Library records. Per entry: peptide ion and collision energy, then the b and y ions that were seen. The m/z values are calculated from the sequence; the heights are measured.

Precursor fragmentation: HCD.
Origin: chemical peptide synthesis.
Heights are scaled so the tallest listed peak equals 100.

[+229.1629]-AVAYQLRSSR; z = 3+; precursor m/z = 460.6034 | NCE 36
175.119/53 [y(1)]
262.151/6 [y(2)]
301.207/19 [b(1)]
309.688/3 [y(5)++]
349.183/21 [y(3)]
373.717/2 [y(6)++]
400.276/35 [b(2)]
471.313/100 [b(3)]
490.767/10 [y(8)++]
505.284/2 [y(4)]
516.314/6 [b(7)++]
540.301/21 [y(9)++]
603.346/16 [b(9)++]
618.368/2 [y(5)]
634.376/36 [b(4)]
746.427/5 [y(6)]
762.435/13 [b(5)]
909.490/3 [y(7)]
980.527/4 [y(8)]

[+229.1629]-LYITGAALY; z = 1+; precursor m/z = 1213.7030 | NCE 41
343.254/100 [b(1)]
506.318/80 [b(2)]
619.402/20 [b(3)]
720.449/12 [b(4)]
777.471/20 [b(5)]
848.508/8 [b(6)]
919.545/1 [b(7)]

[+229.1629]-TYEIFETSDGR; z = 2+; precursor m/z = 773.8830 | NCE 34
175.119/7 [y(1)]
232.140/100 [y(2)]
331.218/17 [b(1)]
347.167/2 [y(3)]
434.199/2 [y(4)]
494.281/8 [b(2)]
535.247/15 [y(5)]
623.324/29 [b(3)]
664.290/3 [y(6)]
736.408/23 [b(4)]
811.358/8 [y(7)]
883.476/12 [b(5)]
924.442/8 [y(8)]
1012.519/14 [b(6)]
1053.485/5 [y(9)]
1113.567/4 [b(7)]
1200.599/2 [b(8)]
1216.548/10 [y(10)]
1315.625/21 [b(9)]
1372.647/4 [b(10)]

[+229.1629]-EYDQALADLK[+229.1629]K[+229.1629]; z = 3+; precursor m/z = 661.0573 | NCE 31
359.213/7 [b(1)]
367.270/4 [y(2)++]
376.276/9 [y(1)]
423.812/100 [y(3)++]
481.326/7 [y(4)++]
516.845/7 [y(5)++]
522.276/3 [b(2)]
573.387/7 [y(6)++]
608.905/5 [y(7)++]
637.303/26 [b(3)]
672.934/40 [y(8)++]
730.448/9 [y(9)++]
733.534/3 [y(2)]
765.362/6 [b(4)]
803.448/9 [b(10)++]
811.980/13 [y(10)++]
836.399/11 [b(5)]
949.483/5 [b(6)]
961.645/4 [y(4)]
1020.520/4 [b(7)]
1032.682/6 [y(5)]
1135.547/34 [b(8)]

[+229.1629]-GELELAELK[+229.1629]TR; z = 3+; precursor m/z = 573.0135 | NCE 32
175.119/37 [y(1)]
276.167/7 [y(2)]
287.192/5 [b(1)]
317.216/4 [y(3)++]
373.758/87 [y(4)++]
416.234/21 [b(2)]
438.279/6 [y(5)++]
473.798/8 [y(6)++]
529.318/19 [b(3)]
530.340/100 [y(7)++]
594.861/7 [y(8)++]
633.424/5 [y(3)]
651.403/24 [y(9)++]
658.361/84 [b(4)]
715.924/6 [y(10)++]
721.437/29 [b(9)++]
746.509/6 [y(4)]
771.445/36 [b(5)]
771.961/33 [b(10)++]
842.482/16 [b(6)]
875.551/6 [y(5)]
946.588/7 [y(6)]
971.525/24 [b(7)]
1084.609/2 [b(8)]
1188.715/2 [y(8)]

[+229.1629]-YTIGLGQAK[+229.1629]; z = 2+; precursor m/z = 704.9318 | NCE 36
376.276/48 [y(1)]
393.234/69 [b(1)]
447.313/39 [y(2)]
494.281/87 [b(2)]
575.371/17 [y(3)]
607.365/42 [b(3)]
632.393/77 [y(4)]
664.387/57 [b(4)]
745.477/24 [y(5)]
777.471/36 [b(5)]
802.498/100 [y(6)]
834.492/20 [b(6)]
915.582/38 [y(7)]
962.551/29 [b(7)]
1016.630/57 [y(8)]
1033.588/19 [b(8)]

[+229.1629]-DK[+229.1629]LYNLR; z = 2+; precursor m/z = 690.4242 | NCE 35
175.119/100 [y(1)]
288.203/9 [y(2)]
345.197/54 [b(1)]
402.246/7 [y(3)]
489.805/10 [b(4)++]
518.329/68 [y(6)++]
546.826/32 [b(5)++]
565.309/6 [y(4)]
603.368/17 [b(6)++]
678.393/8 [y(5)]
702.455/7 [b(2)]
815.539/5 [b(3)]
978.602/3 [b(4)]
1092.645/14 [b(5)]

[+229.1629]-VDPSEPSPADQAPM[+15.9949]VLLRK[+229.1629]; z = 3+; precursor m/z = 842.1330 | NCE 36
329.239/18 [b(1)]
376.276/16 [y(1)]
379.776/1 [y(4)++]
429.310/2 [y(5)++]
444.266/100 [b(2)]
532.377/2 [y(2)]
541.318/2 [b(3)]
551.354/5 [y(7)++]
586.873/1 [y(8)++]
628.350/6 [b(4)]
650.902/8 [y(9)++]
708.416/1 [y(10)++]
757.393/39 [b(5)]
758.545/3 [y(4)]
792.461/8 [y(12)++]
854.446/3 [b(6)]
857.613/2 [y(5)]
884.503/8 [y(14)++]
941.478/17 [b(7)]
992.540/1 [y(16)++]
1041.067/10 [y(17)++]
1098.580/1 [y(18)++]
1101.702/5 [y(7)]
1109.568/2 [b(9)]
1172.739/1 [y(8)]
1224.595/15 [b(10)]
1300.797/1 [y(9)]
1415.824/1 [y(10)]
1423.690/4 [b(12)]

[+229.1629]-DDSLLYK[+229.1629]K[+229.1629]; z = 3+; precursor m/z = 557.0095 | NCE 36
345.197/28 [b(1)]
367.270/12 [y(2)++]
376.276/69 [y(1)]
448.802/28 [y(3)++]
460.224/80 [b(2)]
505.344/25 [y(4)++]
547.256/16 [b(3)]
561.886/16 [y(5)++]
605.402/100 [y(6)++]
647.376/32 [b(7)++]
660.340/37 [b(4)]
662.916/47 [y(7)++]
733.534/16 [y(2)]
773.424/39 [b(5)]
896.597/13 [y(3)]
936.488/17 [b(6)]